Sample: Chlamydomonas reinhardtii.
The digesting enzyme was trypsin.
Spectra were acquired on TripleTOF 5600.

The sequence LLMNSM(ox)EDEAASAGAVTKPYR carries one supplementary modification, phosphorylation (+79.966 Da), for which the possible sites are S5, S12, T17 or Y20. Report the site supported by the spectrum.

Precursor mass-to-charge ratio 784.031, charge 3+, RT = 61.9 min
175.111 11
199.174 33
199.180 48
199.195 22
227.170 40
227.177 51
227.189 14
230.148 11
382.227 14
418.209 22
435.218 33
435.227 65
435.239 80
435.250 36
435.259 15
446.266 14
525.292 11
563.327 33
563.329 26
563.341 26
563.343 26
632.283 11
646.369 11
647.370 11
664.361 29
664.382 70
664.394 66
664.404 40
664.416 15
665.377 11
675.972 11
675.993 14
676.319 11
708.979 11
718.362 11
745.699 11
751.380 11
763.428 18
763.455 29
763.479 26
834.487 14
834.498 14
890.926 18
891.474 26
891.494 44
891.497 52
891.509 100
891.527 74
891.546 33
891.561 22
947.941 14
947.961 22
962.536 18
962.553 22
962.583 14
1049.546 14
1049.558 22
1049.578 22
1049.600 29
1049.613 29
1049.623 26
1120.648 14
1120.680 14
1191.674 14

Position of the modification: S5. Written out: LLMNS(ph)M(ox)EDEAASAGAVTKPYR. y10++ at 525.292, y14++ at 718.362 and y10+ at 1049.578: consistent with S5, not with S12. S5, not T17, is consistent with y5+ at 664.382, y6+ at 763.455 and y8+ at 891.509. With the modification on S5 there is a fit to y3+ at 435.239, y5+ at 664.382 and y8+ at 891.509; with it on Y20 there is not.

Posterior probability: 0.95
Peak annotations: 435.239 is y3+ +PYR, 563.329 is y4+ +K, 664.382 is y5+ +T, 763.455 is y6+ +V, 382.227 is y6++, 834.487 is y7+ +A, 891.509 is y8+ +G, 962.536 is y9+ +A, 1049.578 is y10+ +S, 525.292 is y10++, 718.362 is y14++, 227.177 is b2+ +LL, 418.209 is y3-NH3+, 646.369 is y5-H2O+, 890.926 is y17-H3PO4++, 947.941 is y18-H3PO4++, 199.180 is a2+